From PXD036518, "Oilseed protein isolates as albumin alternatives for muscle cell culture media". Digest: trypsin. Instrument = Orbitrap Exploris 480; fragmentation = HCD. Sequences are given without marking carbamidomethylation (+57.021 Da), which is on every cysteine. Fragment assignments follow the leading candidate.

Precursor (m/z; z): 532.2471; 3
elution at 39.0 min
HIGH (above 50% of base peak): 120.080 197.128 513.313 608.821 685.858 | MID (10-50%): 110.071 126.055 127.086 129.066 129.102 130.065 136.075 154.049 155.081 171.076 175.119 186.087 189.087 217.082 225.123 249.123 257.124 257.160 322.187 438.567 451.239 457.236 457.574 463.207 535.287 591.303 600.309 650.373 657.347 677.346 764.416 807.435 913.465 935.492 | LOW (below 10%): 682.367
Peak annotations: 110.071 imm. H; 120.080 imm. F; 175.119 y1; 249.123 a2; 322.187 y2; 807.435 y6; 935.492 y7
Candidate: FEDMHQKLEDFR - highly likely
Calculated mass: 1593.7246 Da
Precursor mass error: -3.2 ppm
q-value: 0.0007
Order not fixed by the main ion series: F1-H5, K7-D10